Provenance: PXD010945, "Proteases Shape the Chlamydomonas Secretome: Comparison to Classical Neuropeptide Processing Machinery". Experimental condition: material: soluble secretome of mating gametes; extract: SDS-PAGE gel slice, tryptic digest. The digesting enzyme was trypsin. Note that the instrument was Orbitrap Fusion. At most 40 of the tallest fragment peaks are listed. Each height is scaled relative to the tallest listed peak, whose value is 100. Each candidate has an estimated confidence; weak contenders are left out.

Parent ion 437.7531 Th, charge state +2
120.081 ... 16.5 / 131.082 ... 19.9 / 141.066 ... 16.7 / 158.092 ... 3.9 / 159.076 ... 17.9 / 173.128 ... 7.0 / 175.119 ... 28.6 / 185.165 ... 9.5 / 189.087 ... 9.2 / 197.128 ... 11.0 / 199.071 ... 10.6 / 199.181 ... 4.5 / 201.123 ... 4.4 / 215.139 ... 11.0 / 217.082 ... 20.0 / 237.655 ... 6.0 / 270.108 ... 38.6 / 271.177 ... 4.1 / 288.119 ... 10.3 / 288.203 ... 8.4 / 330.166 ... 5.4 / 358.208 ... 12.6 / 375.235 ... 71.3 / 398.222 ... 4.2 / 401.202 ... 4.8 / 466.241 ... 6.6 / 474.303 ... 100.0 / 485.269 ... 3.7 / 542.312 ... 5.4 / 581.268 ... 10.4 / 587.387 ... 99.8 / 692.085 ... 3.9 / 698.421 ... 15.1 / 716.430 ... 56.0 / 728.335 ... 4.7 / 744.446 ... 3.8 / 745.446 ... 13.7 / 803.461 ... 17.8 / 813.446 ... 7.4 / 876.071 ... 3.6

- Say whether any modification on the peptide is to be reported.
  Nope.

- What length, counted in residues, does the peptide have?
  8 residues.

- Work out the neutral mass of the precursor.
  873.492 Da; that is (m/z − 1.00728) times 2.

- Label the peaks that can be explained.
  175.119 [y(1) +R] | 288.203 [y(2) +L] | 375.235 [y(3) +S] | 474.303 [y(4) +V] | 237.655 [y(4)++] | 587.387 [y(5) +L] | 716.430 [y(6) +E] | 803.461 [y(7) +S] | 159.076 [b(2) +AS] | 288.119 [b(3) +E] | 401.202 [b(4) +L] | 158.092 [y(1)-NH3] | 271.177 [y(2)-NH3] | 358.208 [y(3)-NH3] | 698.421 [y(6)-H2O] | 141.066 [b(2)-H2O] | 270.108 [b(3)-H2O] | 131.082 [a(2)] | 173.128 [internal SL-CO] | 189.087 [internal SE-CO] | 199.071 [internal SE-H2O] | 201.123 [internal SL] | 217.082 [internal SE] | 330.166 [internal SEL]

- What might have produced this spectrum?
  1. ASELVSLR 99%

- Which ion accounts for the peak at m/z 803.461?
  m/z 803.461 corresponds to y(7), i.e. the last 7 residues (SELVSLR), charge 1+.

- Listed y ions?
  y1, y2, y3, y4, y5, y6 and y7.